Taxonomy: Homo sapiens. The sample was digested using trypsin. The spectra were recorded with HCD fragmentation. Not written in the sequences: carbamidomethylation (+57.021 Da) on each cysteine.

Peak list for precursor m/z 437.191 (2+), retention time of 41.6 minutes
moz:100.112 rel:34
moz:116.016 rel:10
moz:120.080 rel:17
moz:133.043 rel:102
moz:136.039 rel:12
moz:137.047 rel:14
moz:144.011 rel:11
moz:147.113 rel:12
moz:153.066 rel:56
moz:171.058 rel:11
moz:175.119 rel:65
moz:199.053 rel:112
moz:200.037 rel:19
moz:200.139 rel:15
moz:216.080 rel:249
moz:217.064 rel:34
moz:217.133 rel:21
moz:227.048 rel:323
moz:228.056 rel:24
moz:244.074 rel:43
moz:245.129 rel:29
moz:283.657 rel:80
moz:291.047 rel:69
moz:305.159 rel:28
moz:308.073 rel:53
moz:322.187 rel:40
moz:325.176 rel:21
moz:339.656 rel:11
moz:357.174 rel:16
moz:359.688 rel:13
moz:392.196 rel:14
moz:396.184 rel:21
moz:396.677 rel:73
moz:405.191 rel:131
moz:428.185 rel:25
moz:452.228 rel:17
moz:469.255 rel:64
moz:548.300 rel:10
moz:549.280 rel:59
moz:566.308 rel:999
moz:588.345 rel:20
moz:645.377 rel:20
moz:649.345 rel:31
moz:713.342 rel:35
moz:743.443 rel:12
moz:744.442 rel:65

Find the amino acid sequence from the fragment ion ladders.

A neutral mass of 872.367 Da follows from the precursor at m/z 437.191 with charge 2+.

Start at 19.018 (water plus a proton) and follow the y series from the C-terminus:
y1 175.119: +156.101 = R
y2 322.187: +147.068 = F
y3 469.255: +147.068 = F
y4 566.308: +97.053 = P
y5 713.342: +147.034 = M(+15.99)
Final y -> MH+: 160.03 = C(+57.02)

CM[Oxidation]PFFR is the matched peptide, and its calculated mass is 872.367 Da.

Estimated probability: 99%
Peak assignments: [(120.080, "immonium F"), (133.043, "a1"), (175.119, "y1"), (217.133, "internal PF-28"), (244.074, "b2-64"), (245.129, "internal PF"), (283.657, "y4^2+"), (305.159, "y2-17"), (308.073, "b2"), (322.187, "y2"), (325.176, "y5-64^2+"), (357.174, "y5^2+"), (392.196, "internal PFF"), (405.191, "prec-64^2+"), (428.185, "prec-18^2+"), (452.228, "y3-17"), (469.255, "y3"), (548.300, "y4-18"), (549.280, "y4-17"), (566.308, "y4"), (649.345, "y5-64"), (713.342, "y5")]